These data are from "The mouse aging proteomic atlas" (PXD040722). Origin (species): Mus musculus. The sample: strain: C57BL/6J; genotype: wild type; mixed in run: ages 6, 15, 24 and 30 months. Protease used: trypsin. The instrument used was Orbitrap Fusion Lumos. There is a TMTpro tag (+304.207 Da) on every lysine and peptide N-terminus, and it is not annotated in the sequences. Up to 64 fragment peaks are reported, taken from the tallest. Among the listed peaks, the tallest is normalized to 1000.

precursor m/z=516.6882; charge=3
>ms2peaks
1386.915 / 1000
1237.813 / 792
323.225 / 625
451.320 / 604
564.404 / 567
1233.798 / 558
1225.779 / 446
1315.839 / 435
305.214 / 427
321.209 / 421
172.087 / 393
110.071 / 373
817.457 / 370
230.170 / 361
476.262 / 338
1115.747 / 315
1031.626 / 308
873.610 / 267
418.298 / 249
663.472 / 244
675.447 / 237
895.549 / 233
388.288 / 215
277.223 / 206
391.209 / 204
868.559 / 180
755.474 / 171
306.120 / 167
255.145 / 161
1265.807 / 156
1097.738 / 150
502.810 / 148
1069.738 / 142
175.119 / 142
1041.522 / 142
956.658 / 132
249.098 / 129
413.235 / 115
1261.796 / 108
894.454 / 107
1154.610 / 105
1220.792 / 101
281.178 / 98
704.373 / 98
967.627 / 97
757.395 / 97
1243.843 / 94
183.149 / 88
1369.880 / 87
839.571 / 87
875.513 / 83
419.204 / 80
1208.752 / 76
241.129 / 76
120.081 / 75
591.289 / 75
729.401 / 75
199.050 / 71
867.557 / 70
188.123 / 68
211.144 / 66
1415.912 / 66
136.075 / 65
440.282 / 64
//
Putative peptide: LTRPLVLK
Conf.: high
Could also be: none in contention
Elemental formula: C60[13C]14H132N14[15N]4O16; Error: +0.5 ppm; Precursor neutral mass: 1547.043 Da
Peak assignments: 305.214: whole tag | 418.298: b1 | 451.320: y1 | 564.404: y2 | 663.472: y3 | 675.447: b3 | 755.474: b4-NH3 | 868.559: b5-NH3 | 873.610: y5 | 967.627: b6-NH3 | 1069.738: a7 | 1097.738: b7